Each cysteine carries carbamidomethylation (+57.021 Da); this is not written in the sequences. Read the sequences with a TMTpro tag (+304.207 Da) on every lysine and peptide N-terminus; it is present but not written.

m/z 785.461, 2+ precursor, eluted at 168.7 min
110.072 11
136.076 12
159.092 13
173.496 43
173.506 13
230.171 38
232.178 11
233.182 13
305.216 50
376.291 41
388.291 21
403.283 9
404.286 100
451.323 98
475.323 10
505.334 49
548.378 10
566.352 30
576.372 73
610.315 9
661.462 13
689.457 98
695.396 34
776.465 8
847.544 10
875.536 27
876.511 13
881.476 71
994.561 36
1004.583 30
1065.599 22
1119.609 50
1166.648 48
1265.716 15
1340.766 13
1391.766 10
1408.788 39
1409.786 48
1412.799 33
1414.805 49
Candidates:
1. VTALWEDK (prob. 99%)
PTMs: only the fixed ones | Formula: C60[13C]14H118N12[15N]4O20 | Calculated mass: 1568.9059 Da | Backbone bonds with an ion: 7 of 7 | Species: Mus musculus | Neutral mass: 1568.907 Da | Order not shown by the fragments: none
Identified fragments: 451.323 y(1) +K, 566.352 y(2) +D, 695.396 y(3) +E, 881.476 y(4) +W, 994.561 y(5) +L, 1065.599 y(6) +A, 1166.648 y(7) +T, 404.286 b(1) +V, 505.334 b(2) +T, 576.372 b(3) +A, 689.457 b(4) +L, 875.536 b(5) +W, 1004.583 b(6) +E, 1119.609 b(7) +D, 376.291 a(1), 548.378 a(3), 661.462 a(4), 847.544 a(5), 776.465 p-18(2+), 159.092 imm. W, 305.216 intact tag

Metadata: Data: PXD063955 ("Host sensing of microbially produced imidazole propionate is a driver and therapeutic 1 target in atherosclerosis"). Organism(s): Mus musculus. Cells lysed in 2% SDS/TCEP buffer with protease and phosphatase inhibitors, boiled, clarified; protein digested and analysed by LC-MS/MS on an Orbitrap Fusion, likely isobaric-labelled multiplexes with peptide fractions. The protease used was trypsin. Mass spectrometer: Orbitrap Fusion. Fragmentation method: HCD.